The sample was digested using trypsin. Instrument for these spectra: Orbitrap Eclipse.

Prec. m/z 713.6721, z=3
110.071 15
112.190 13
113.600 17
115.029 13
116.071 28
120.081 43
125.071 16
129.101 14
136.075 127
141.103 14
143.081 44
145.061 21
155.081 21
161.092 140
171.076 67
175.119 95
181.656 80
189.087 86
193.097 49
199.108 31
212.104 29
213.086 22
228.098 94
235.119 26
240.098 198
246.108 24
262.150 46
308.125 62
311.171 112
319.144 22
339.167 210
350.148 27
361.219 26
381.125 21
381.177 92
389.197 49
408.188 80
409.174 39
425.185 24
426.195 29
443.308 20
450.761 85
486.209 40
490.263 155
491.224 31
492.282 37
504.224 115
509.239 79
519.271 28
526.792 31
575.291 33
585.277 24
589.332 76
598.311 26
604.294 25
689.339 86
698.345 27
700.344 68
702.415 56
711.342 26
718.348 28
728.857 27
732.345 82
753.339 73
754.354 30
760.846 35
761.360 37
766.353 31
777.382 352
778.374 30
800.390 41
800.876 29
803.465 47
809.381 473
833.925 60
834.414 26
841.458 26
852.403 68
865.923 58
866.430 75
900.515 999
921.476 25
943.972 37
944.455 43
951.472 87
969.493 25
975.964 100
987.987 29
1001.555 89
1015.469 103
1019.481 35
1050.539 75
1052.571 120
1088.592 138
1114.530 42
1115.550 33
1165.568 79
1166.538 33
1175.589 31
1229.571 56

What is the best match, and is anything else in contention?
#1 TSGYLPGPHDVYVSM[Oxidation]NMVR - good

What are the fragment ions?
[(175.119, "y1"), (519.271, "y4"), (753.339, "y6"), (852.403, "y7"), (1015.469, "y8"), (1114.530, "y9"), (1229.571, "y10"), (732.345, "y12²⁺"), (760.846, "y13²⁺"), (809.381, "y14²⁺"), (865.923, "y15²⁺"), (975.964, "y17²⁺"), (1019.481, "y18²⁺"), (189.087, "b2"), (246.108, "b3"), (409.174, "b4"), (689.339, "y6-CH4SO"), (951.472, "y8-CH4SO"), (1050.539, "y9-CH4SO"), (1165.568, "y10-CH4SO"), (700.344, "y12-CH4SO²⁺"), (728.857, "y13-CH4SO²⁺"), (777.382, "y14-CH4SO²⁺"), (800.876, "y14-NH3²⁺"), (833.925, "y15-CH4SO²⁺"), (171.076, "b2-H2O"), (228.098, "b3-H2O"), (161.092, "a2"), (381.177, "a4"), (308.125, "int SGY"), (350.148, "int PHD"), (504.224, "int PGPHD"), (711.342, "int PHDVYV"), (110.071, "imm(H)"), (136.075, "imm(Y)"), (866.430, "y15²⁺ iso1")]

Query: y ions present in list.
y1, y4, y6, y7, y8, y9, y10, y12, y13, y14, y15, y17 and y18.

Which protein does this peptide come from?
Transcription termination factor Rho (rho, P9WHF3), residues 241 to 259.

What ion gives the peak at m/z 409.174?
Identity of m/z 409.174: b4 - the first 4 residues (TSGY), charge 1+.